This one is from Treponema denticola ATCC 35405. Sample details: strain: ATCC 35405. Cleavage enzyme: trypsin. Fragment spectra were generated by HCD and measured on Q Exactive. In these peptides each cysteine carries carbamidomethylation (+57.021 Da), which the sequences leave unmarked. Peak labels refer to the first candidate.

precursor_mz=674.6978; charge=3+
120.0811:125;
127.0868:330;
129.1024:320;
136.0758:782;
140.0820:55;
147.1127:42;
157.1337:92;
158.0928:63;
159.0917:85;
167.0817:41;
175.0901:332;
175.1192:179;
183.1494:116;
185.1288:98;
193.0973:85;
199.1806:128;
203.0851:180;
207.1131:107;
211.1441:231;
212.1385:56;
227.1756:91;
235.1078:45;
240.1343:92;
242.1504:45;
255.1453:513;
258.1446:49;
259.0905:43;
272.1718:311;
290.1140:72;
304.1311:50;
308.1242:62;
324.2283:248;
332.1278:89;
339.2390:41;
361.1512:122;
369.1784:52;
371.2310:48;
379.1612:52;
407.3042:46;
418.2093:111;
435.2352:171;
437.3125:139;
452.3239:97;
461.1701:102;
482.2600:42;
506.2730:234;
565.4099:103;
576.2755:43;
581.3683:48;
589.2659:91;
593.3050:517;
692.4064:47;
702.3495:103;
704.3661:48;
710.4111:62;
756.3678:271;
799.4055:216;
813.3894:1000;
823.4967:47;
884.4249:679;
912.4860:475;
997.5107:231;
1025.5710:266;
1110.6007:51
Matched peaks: {"175.1192": "y(1)", "272.1718": "y(2)", "435.2352": "y(3)", "506.2730": "y(4)", "593.3050": "y(5)", "756.3678": "y(6)", "813.3894": "y(7)", "884.4249": "y(8)", "997.5107": "y(9)", "1110.6007": "y(10)", "203.0851": "b(2)", "332.1278": "b(3)", "461.1701": "b(4)", "589.2659": "b(5)", "799.4055": "b(7)", "912.4860": "b(8)", "1025.5710": "b(9)", "158.0928": "y(1)-17", "255.1453": "y(2)-17", "418.2093": "y(3)-17", "576.2755": "y(5)-17", "175.0901": "a(2)", "304.1311": "a(3)", "157.1337": "LA-28 internal", "183.1494": "PL-28 internal", "185.1288": "LA internal", "199.1806": "LI-28 internal", "207.1131": "AY-28 internal", "211.1441": "PL internal", "227.1756": "LI internal", "235.1078": "AY internal", "240.1343": "EK-18 internal", "242.1504": "LAG internal", "258.1446": "EK internal", "259.0905": "EE internal", "290.1140": "GYS-18 internal", "308.1242": "GYS internal", "324.2283": "PLI internal", "339.2390": "KPL internal", "379.1612": "AGYS internal", "437.3125": "PLIL internal", "452.3239": "KPLI internal", "136.0758": "imm. Y"}
ID: AMEEKPLILLAGYSAYPR
Probability correct: 99%
Modifications: none; Elemental formula: C93H148N22O26S; Calculated monoisotopic mass: 2021.0656 Da; Protein match: Serine hydroxymethyltransferase (glyA, Q73JA7); Residues whose order the peaks leave open: A1-M2, P6-L7